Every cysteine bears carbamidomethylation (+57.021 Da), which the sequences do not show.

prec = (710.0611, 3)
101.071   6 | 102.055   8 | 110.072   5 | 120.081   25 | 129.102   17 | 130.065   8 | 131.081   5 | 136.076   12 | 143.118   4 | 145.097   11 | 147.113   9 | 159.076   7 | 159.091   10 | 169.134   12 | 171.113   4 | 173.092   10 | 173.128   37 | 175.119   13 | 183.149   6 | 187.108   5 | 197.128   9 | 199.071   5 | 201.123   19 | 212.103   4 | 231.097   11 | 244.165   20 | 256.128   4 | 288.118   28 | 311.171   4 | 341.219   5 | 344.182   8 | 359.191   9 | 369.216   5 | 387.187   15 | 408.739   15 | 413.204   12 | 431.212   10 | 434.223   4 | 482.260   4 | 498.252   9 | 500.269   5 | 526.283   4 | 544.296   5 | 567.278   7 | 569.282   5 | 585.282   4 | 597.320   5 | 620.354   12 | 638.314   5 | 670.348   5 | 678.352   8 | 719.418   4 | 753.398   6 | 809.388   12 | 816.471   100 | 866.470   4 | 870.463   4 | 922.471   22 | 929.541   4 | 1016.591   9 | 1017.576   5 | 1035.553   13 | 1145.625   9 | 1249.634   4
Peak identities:
* 816.471 = y7+
* 173.128 = a2+
* 120.081 = immonium F
* 201.123 = b2+
* 408.739 = y7++
* 387.187 = int. GIES
* 175.119 = y1+
* 413.204 = b4-H2O+
* 620.354 = y5+
* 169.134 = int. PV-CO
* 231.097 = int. TE
* 431.212 = b4+
* 498.252 = int. PTGIE
* 1016.591 = y9+
* 197.128 = int. PV
* 1145.625 = y10+
* 102.055 = immonium E
* 344.182 = int. ITE
* 159.076 = int. TG
* 131.081 = int. TG-CO
* 597.320 = b6-H2O+
* 544.296 = b5+
* 143.118 = int. GI-CO
* 719.418 = y6+
* 311.171 = int. PVN
* 870.463 = b9+
* 526.283 = b5-H2O+
* 171.113 = int. GI
* 585.282 = int. PTGIES
* 256.128 = int. PTG
Shortlist:
#1 SITEIAPTGIESLPVNFALR	99%
Mods: none
Molecular formula: C96H158N24O30
Theoretical neutral mass: 2127.1576 Da
Mass error: +1.8 ppm
Matched intensity: 58%

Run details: Taxon: Homo sapiens. The digest was prepared with trypsin. Method used for fragmentation: HCD.